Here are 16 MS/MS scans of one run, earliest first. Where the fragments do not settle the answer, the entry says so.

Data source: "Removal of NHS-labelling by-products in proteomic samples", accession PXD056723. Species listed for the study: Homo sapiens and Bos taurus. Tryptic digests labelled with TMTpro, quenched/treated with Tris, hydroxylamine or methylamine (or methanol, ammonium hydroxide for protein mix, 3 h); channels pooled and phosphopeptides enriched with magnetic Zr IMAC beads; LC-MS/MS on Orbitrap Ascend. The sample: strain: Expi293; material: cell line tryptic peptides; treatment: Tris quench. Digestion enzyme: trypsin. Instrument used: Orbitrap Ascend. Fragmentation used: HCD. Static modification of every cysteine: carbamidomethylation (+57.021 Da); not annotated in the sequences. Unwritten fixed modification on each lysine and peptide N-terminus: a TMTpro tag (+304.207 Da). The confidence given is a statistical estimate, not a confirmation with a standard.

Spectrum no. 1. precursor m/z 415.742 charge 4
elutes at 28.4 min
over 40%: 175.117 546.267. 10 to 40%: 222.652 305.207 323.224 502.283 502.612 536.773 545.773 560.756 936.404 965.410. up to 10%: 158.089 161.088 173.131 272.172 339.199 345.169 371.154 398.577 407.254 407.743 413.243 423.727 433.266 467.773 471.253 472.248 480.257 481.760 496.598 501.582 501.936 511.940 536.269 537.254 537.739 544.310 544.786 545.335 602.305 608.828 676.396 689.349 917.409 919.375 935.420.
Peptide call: QRQELQELRR
Conf.: 0.45
Annotated peaks:
158.089	y1-NH3+
175.117	y1+
222.652	y3++
272.172	y6+++
407.743	y6++
433.266	b1+
544.310	b6++
608.828	b7++

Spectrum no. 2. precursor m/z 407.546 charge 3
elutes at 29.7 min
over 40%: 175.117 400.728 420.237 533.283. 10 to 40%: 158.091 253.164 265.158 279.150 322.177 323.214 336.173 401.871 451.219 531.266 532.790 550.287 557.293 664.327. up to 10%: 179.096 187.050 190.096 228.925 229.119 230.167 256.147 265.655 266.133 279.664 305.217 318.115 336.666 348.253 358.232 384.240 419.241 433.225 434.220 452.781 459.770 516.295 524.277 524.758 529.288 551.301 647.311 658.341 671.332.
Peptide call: unidentified

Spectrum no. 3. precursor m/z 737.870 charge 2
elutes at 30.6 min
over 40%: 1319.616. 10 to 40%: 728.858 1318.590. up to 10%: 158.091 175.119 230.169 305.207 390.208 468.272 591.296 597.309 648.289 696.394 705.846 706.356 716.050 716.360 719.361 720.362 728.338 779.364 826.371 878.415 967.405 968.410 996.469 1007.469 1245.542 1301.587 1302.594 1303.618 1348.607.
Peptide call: YEVTSGGGGTSR
Conf.: 0.70
Annotated peaks:
158.091	y1-NH3+
175.119	y1+
468.272	b1+
591.296	y7+
597.309	b2+
696.394	b3+
728.858	parent-H2O++
779.364	y9+
1007.469	y11+

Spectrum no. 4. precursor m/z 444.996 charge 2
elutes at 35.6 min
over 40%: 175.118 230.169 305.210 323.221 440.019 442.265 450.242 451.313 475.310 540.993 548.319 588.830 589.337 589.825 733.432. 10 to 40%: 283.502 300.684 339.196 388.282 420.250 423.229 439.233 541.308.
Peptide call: unassigned

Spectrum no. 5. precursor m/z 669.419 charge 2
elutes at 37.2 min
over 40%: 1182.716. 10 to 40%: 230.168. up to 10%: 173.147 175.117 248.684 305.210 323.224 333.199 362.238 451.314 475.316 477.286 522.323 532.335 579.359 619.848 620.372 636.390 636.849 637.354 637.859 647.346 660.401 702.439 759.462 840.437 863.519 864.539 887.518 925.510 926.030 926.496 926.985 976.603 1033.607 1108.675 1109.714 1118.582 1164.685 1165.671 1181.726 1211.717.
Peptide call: GILNGQK
Conf.: 0.75
Annotated peaks:
305.210	cleaved tag
451.314	y1+
475.316	b2+
636.390	y3+
702.439	b4+
759.462	b5+
863.519	y5+
887.518	b6+
976.603	y6+

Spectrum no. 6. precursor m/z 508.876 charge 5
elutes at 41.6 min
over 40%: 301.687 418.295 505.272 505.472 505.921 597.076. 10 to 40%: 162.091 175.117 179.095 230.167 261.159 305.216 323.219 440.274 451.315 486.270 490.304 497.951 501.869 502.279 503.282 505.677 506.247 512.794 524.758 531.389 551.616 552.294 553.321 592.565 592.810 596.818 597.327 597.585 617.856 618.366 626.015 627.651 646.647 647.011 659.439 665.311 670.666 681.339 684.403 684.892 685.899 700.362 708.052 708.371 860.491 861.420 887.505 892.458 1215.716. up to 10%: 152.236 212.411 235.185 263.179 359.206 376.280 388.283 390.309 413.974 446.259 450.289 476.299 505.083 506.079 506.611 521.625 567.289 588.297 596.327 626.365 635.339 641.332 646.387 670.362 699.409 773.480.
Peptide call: no reliable match

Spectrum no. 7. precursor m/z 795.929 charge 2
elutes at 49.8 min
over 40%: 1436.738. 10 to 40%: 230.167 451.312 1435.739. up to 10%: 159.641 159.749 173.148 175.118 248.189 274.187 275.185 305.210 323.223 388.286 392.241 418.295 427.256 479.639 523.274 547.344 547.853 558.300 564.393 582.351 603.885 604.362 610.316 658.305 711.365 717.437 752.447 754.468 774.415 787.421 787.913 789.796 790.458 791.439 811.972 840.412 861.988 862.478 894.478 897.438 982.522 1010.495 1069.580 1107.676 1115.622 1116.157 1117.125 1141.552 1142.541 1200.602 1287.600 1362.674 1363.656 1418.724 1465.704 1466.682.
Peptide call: IEGIQNM[Oxidation]PNVR
Conf.: 0.55
Annotated peaks:
175.118	y1+
274.187	y2+
418.295	b1+
547.344	b2+
604.362	b3+
717.437	b4+
787.421	parent-NH3++
Likely also present: SMSTEGLMK [z=2] - b3+ 610.316, b4+ 711.365, b5+ 840.412, y7+ 1069.580, b8+ 1141.552

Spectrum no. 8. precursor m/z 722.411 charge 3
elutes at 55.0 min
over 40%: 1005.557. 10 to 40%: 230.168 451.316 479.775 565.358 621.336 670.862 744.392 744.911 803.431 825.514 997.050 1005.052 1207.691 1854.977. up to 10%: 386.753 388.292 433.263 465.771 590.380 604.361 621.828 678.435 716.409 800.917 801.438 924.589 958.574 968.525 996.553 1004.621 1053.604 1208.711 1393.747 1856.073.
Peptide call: DLNQRFYVFVQK
Conf.: 0.80
Annotated peaks:
451.316	y1+
621.336	b7++
670.862	b8++
678.435	y3+
716.409	parent-H2O+++
744.392	b9++
825.514	y4+
924.589	y5+

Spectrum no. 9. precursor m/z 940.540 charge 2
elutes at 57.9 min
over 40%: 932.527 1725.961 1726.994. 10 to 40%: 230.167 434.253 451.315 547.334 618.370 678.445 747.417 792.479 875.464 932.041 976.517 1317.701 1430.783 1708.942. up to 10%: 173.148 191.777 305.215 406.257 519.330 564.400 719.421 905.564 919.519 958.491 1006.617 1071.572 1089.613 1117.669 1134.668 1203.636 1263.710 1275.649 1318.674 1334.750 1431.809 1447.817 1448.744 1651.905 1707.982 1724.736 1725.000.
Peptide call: unassigned
A peptide near this m/z would explain some peaks: ELAEQTLNNIK [z=2] - y2+ 564.400, y3+ 678.445, b4+ 747.417, y6+ 1006.617, b7+ 1089.613, b9+ 1317.701, b10+ 1430.783

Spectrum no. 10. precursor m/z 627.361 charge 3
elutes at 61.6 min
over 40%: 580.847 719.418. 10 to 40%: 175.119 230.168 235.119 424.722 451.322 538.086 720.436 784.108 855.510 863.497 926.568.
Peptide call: no reliable match

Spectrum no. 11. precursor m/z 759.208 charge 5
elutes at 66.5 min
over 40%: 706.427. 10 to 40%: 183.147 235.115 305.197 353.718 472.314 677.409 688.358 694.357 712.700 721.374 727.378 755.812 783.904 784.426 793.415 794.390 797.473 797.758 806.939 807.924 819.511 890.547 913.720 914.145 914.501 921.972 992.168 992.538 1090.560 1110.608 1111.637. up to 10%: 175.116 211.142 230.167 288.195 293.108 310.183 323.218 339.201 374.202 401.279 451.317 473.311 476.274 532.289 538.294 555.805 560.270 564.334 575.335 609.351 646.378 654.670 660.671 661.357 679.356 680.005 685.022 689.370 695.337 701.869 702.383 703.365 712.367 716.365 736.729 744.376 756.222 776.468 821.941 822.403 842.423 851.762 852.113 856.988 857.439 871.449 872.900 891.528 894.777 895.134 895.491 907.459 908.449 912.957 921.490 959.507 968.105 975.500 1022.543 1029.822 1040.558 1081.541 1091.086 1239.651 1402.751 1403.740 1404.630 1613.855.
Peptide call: no confident match

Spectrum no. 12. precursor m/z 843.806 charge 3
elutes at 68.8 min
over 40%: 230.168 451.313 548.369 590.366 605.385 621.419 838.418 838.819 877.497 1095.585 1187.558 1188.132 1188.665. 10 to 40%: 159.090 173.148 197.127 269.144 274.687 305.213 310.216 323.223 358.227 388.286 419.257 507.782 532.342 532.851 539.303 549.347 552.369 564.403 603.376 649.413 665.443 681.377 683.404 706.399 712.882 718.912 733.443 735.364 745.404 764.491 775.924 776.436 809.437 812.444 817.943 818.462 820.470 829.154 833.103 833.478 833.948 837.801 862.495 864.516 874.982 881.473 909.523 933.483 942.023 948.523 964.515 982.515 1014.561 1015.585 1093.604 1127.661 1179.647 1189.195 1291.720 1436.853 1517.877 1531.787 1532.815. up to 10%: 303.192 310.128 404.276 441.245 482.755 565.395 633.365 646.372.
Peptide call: NLDFSKGHQGITGDK
Conf.: 0.40
Annotated peaks:
305.213	cleaved tag
419.257	b1+
451.313	y1+
532.342	b2+
706.399	y4-H2O+
776.436	b4-H2O+
809.437	b9-H2O++
818.462	b9++
820.470	y5-NH3+
837.801	parent-H2O+++
877.497	y6-NH3+
881.473	b5+
942.023	y12++

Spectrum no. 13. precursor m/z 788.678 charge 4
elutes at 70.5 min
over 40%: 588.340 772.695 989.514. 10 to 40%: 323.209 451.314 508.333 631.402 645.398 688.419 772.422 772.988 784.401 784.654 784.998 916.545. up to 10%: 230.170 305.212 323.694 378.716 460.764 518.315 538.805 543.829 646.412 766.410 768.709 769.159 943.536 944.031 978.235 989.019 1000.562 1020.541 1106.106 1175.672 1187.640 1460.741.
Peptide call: not identified

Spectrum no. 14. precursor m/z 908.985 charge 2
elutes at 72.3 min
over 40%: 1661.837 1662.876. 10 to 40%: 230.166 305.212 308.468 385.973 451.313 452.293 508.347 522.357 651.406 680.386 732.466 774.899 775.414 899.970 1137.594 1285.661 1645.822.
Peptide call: FLDELEDEAK
Conf.: 0.75
Annotated peaks:
305.212	cleaved tag
451.313	y1+
522.357	y2+
651.406	y3+
680.386	b3+
1137.594	y7+

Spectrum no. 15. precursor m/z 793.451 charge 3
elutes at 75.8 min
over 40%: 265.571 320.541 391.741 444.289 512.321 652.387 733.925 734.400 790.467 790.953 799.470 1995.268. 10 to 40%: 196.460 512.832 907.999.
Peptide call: VHGLALQISENLFSNK
Conf.: 0.90
PTMs: only the fixed ones
Cleavages seen: 3 of 15
Annotated peaks:
512.321	b7++
733.925	b11++
790.467	b12++
799.470	y4+

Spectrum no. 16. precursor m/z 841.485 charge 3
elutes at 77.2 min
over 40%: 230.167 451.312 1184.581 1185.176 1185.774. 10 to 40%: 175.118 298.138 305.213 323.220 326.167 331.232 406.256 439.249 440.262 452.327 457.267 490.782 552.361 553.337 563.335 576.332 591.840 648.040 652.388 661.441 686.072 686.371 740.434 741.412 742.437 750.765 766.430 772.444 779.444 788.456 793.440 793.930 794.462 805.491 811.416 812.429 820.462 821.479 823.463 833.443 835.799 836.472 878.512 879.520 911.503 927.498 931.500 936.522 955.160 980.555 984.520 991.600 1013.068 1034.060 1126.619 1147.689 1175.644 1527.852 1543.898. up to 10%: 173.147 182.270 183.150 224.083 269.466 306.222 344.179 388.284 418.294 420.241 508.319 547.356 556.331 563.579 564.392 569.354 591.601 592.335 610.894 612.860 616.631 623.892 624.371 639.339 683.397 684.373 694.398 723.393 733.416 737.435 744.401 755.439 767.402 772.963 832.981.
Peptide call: none found